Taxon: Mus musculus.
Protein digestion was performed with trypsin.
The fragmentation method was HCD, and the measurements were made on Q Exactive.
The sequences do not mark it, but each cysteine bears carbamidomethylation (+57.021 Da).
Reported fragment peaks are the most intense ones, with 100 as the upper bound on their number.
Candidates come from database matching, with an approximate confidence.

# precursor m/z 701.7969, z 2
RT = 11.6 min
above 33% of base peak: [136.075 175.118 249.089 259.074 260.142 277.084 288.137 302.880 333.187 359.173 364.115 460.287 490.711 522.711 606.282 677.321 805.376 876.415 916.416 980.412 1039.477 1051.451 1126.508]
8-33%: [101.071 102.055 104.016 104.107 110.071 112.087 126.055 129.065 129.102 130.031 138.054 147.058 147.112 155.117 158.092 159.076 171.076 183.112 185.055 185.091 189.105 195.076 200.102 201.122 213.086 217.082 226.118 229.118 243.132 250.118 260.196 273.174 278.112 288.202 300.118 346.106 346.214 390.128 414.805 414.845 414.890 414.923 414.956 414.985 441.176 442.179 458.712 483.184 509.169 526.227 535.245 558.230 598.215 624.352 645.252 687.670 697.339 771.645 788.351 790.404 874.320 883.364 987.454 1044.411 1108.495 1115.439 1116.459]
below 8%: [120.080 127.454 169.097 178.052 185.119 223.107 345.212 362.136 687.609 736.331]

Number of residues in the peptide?
13 residues long.

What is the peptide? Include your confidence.
M[Oxidation]ESYAQAASDASR 0.99

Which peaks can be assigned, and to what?
101.071: imm Q | 102.055: imm E | 112.087: imm R-NH3 | 136.075: imm Y | 158.092: y1-NH3+ | 175.118: y1+ | 213.086: b2-CH4SO+ | 249.089: a2+ | 259.074: b2-H2O+ | 277.084: b2+ | 300.118: b3-CH4SO+ | 333.187: y3+ | 346.106: b3-H2O+ | 364.115: b3+ | 509.169: b4-H2O+ | 535.245: y5+ | 598.215: b5+ | 606.282: y6+ | 677.321: y7+ | 788.351: y8-NH3+ | 805.376: y8+ | 876.415: y9+ | 1039.477: y10+ | 1108.495: y11-H2O+ | 1126.508: y11+